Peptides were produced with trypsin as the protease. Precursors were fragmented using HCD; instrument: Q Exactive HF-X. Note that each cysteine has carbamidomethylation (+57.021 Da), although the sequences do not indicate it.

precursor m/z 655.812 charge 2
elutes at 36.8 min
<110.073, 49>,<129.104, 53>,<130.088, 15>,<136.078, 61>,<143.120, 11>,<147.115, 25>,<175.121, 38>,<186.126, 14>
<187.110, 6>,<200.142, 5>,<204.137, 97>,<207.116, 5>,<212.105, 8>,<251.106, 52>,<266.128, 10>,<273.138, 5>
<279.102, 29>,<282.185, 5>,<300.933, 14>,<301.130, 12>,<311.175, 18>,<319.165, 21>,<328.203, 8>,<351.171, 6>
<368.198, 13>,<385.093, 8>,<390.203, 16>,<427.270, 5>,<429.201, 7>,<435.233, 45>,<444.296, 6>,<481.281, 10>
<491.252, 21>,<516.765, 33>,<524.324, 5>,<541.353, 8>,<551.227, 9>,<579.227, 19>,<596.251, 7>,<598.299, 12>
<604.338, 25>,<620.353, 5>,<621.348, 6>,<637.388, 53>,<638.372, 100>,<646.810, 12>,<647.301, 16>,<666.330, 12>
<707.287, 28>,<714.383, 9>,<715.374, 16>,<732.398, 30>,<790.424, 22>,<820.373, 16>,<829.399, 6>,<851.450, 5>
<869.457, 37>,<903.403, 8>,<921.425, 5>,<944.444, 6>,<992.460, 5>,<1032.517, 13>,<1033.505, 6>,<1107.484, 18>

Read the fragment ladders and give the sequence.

Neutral precursor mass: 1309.609 Da, from m/z 655.812 at charge 2+.

Start at 19.018 (water plus a proton) and follow the y series from the C-terminus:
y1 147.115: +128.097 = K
y2 204.137: +57.022 = G
y3 319.165: +115.028 = D
y4 390.203: +71.038 = A
y5 491.252: +101.049 = T
y6 604.338: +113.086 = L/I
y7 732.398: +128.060 = Q
y8 869.457: +137.059 = H
y9 1032.517: +163.060 = Y
Delta mass, final y ion to intact peptide (MH+): 278.10 = a gap that could be D + Y, or F + M

b-ion series, N-terminus onward, starting at 1.007 (a proton):
b2 279.102: +278.095 = a gap that could be D + Y, or F + M, or M + M(+15.99)
b4 579.227: +300.125 = a gap that could be H + Y, or N + W
b5 707.287: +128.060 = Q
b6 820.373: +113.086 = L/I
b7 921.425: +101.052 = T
b8 992.460: +71.035 = A
b9 1107.484: +115.024 = D
Last b ion to MH+ minus water: 185.12 = a gap that could be G + K

Sequence with mass gaps: [gap 278.095]YHQLTADGK. Read L as L or I.

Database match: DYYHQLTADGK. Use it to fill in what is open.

- DY: calculated 278.090, observed 278.095
Peptide mass: 1309.594 Da (calculated).

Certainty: 99%
Marked peaks:
immonium H	110.073
y1-H2O	129.104
y1-NH3	130.088
immonium Y	136.078
y1	147.115
y2-H2O	186.126
y2-NH3	187.110
y2	204.137
a2	251.106
int(HQ)	266.128
b2	279.102
y3	319.165
y4	390.203
y8^2	435.233
y5	491.252
y9^2	516.765
b4	579.227
y10^2	598.299
y6	604.338
precursor-H2O^2	646.810
precursor-NH3^2	647.301
b5	707.287
y7-H2O	714.383
y7-NH3	715.374
y7	732.398
b6	820.373
y8-H2O	851.450
y8	869.457
b7-H2O	903.403
b7	921.425
b8	992.460
y9	1032.517
b9	1107.484